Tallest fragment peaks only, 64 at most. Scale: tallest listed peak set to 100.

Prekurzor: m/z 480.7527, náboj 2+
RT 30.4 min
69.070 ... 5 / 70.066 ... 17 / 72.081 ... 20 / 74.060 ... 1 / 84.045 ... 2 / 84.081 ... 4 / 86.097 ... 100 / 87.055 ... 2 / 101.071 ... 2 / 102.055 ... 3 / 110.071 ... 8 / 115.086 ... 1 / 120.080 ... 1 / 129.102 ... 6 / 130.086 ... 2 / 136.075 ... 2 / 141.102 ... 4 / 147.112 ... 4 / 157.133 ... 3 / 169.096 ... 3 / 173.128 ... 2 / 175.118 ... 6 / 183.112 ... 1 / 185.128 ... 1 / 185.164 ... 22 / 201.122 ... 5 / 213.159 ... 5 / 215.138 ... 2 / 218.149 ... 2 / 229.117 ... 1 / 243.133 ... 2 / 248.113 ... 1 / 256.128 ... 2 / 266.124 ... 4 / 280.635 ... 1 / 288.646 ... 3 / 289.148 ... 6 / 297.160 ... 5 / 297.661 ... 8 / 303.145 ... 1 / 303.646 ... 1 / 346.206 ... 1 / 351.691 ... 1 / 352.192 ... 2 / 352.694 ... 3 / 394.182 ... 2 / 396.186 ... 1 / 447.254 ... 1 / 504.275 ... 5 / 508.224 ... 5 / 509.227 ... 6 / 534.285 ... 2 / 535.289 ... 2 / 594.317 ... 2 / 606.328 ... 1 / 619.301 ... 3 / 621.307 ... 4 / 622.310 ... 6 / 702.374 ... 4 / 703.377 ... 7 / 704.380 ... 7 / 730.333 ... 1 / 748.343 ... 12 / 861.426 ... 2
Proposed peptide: VIEDSIER
Reliability: high, 99%
Runners-up: -
Modifications: none; Calculated monoisotopic mass: 959.4924 Da; Mass error: -1.6 ppm; Intensity explained: 55%; Cleavages seen: 5 of 7; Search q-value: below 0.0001; Protein match: Glutamine synthetase (GLUL, A0A671V013); Taxon: Sparus aurata; Neutral mass: 959.491 Da; Stretches of unproven order: S5-E7
Peak annotations: y1 = 175.12 | y4 = 504.28 | y5 = 619.30 | y6 = 748.34 | y7 = 861.43 | b2 = 213.16 | y6-18 = 730.33 | a2 = 185.16 | SI-28 internal = 173.13 | SI-18 internal = 183.11 | SI internal = 201.12 | IE-28 internal = 215.14 | IE internal = 243.13 | imm. V = 72.08 | imm. E-18 = 84.05 | imm. L/I = 86.10 | imm. E = 102.06
Looks chimeric with: GAHQNIIPASTGAAK, 3+, precursor 479.26. Ions: y1 = 147.11 | y2 = 218.15 | b3 = 266.12 | y4 = 346.21 | b4 = 394.18 | y5 = 447.25 | b5 = 508.22 | y6 = 534.29 | b6 = 621.31 | y8 = 702.37

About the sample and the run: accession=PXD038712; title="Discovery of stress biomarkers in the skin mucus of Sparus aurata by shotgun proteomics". Species: Sparus aurata. Experimental condition: material: skin mucus; treatment: hypoxia. enzyme=trypsin. Run on Q Exactive.